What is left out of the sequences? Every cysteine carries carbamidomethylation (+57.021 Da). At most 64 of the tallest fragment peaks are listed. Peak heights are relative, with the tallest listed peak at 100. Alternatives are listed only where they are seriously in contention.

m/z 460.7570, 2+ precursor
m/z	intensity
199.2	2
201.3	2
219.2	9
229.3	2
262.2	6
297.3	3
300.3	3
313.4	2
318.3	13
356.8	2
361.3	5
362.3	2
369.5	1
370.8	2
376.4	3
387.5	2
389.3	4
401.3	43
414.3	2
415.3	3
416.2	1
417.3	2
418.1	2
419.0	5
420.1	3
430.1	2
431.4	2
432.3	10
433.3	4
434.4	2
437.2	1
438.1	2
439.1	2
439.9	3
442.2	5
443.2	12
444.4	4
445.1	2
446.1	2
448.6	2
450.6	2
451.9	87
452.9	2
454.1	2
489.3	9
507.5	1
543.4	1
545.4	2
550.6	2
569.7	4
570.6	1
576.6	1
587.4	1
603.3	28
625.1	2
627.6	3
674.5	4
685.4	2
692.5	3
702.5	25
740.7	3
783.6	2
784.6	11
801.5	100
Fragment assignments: 801.5 b7 | 451.9 parent-H2O++ | 603.3 b5 | 702.5 b6 | 318.3 y3 | 784.6 b7-NH3 | 432.3 y4 | 489.3 b4 | 219.2 y2 | 433.3 y4 isotope | 692.5 y6 | 376.4 b3 | 300.3 y3-H2O | 415.3 y4-NH3 | 229.3 b2 | 414.3 y4-H2O | 685.4 b6-NH3
Likeliest peptide: IDFLNVVT (confident)
Intensity explained: 66% | Bond coverage: 6 of 7 | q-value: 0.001 | Neutral mass: 919.499 Da | Cleavage: one end was not made by the enzyme

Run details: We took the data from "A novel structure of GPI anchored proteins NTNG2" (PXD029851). Sample from Homo sapiens. Experimental condition: strain: Expi293F; material: purified protein from PI-PLC-released cell supernatant; genotype: transient expression of HA-NTNG2; extract: HA affinity purification, in-gel chymotrypsin digest. Enzyme: chymotrypsin. Acquisition was done on LTQ Orbitrap Velos. Fragment masses are of low resolution, good to about 0.5 m/z.